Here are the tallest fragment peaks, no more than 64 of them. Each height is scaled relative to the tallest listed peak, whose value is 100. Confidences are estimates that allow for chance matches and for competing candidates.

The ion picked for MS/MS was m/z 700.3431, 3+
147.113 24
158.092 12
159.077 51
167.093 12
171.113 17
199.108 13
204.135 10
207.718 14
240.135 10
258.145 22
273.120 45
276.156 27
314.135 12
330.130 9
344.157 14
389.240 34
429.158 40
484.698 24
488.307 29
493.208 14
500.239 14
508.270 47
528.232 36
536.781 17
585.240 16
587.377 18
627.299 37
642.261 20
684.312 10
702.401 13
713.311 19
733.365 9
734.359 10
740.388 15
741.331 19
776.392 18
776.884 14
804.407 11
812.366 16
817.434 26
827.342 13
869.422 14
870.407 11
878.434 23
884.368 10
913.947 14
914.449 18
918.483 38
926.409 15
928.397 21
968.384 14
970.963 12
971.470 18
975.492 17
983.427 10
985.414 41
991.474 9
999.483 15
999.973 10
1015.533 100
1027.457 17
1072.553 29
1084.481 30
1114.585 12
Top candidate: TGNAGFH[Carbamidomethyl]QDVPTDDVVIEK (prob. 0.45); or TGNAGFHQD[Carbamidomethyl]VPTDDVVIEK (prob. 0.25); or anything else (prob. 0.30)
The fragments leave the site open.
Assigned peaks, assuming the first: 1015.533 [y9+] | 159.077 [b2+] | 508.270 [y9++] | 273.120 [b3+] | 985.414 [b9+] | 918.483 [y8+] | 627.299 [PTDDVV internal] | 528.232 [PTDDV internal] | 389.240 [y3+] | 1084.481 [b10+] | 488.307 [y4+] | 276.156 [y2+] | 817.434 [y7+] | 484.698 [b9-NH3++] | 147.113 [y1+] | 878.434 [y15++] | 258.145 [y2-H2O+] | 587.377 [y5+] | 776.392 [y13++] | 914.449 [y16++ iso1] | 171.113 [PT-CO internal] | 585.240 [FH[Carbamidomethyl]QD internal] | 999.483 [y18++] | 493.208 [b9++] | 913.947 [y16++] | 344.157 [b4+] | 869.422 [y15-H2O++] | 968.384 [b9-NH3+] | 199.108 [PT internal] | 702.401 [y6+] | 314.135 [PTD internal] | 330.130 [DDV internal]

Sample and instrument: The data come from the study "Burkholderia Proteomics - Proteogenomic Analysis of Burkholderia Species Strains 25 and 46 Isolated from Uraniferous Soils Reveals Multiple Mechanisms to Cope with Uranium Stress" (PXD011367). The sample analysed here came from Burkholderia sp. H5.7(2011). Sample conditions: strain: SRS-46; genome: SAMN08567954; material: cells; treatment: uranyl nitrate; dose: 1000 µM uranium; time: 1 day; medium: 4 M medium with 0.04% yeast extract. The protein sample was treated with trypsin for digestion. Spectra were acquired on Q Exactive.